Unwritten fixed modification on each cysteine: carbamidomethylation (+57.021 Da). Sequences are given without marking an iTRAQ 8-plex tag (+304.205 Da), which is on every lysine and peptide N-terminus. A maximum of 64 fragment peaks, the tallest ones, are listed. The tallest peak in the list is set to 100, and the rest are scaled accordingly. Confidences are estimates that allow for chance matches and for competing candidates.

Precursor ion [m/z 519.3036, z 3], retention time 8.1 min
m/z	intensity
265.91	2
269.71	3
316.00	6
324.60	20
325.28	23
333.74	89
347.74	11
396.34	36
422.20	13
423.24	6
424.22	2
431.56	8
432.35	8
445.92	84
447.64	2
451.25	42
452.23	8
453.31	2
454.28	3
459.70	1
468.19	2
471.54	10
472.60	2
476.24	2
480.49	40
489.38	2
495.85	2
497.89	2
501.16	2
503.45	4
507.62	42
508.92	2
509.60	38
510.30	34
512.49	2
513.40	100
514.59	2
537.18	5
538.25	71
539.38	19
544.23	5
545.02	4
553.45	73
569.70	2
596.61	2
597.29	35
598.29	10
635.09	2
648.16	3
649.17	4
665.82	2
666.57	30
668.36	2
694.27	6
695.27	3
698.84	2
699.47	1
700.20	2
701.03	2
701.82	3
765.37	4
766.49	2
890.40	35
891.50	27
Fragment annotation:
| m/z | ion |
|---|---|
| 451.25 | y1 |
| 538.25 | y2 |
| 269.71 | y2++ |
| 333.74 | y3++ |
| 765.37 | y4 |
| 431.56 | y5++ |
| 480.49 | y6++ |
| 597.29 | b2 |
| 694.27 | b3 |
| 347.74 | b3++ |
| 396.34 | b4++ |
| 890.40 | b5 |
| 445.92 | b5++ |
| 509.60 | b6++ |
| 553.45 | b7++ |
| 513.40 | prec-H2O+++ |
| 452.23 | y1 13C |
| 539.38 | y2 13C |
| 598.29 | b2 13C |
| 766.49 | y4 13C |
Hits:
1) YEPPVQSK, 99%
Modifications: only the fixed ones
Elemental formula: C57[13C]14H114N16[15N]2O20
Precursor error: +1.4 ppm
Bond coverage: 6 of 7
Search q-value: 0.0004
Source protein: 26S proteasome regulatory subunit 4 homolog (RPT2, P40327)
Protein's organism: Saccharomyces cerevisiae
Neutral mass: 1554.889 Da
Order not fixed by the main ion series: Y1-E2

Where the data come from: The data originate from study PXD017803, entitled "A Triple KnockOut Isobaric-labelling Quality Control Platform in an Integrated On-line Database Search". Sample from Saccharomyces cerevisiae. The digesting enzyme was trypsin. Acquired with CID fragmentation. The fragment scans are low resolution (about ±0.5 m/z).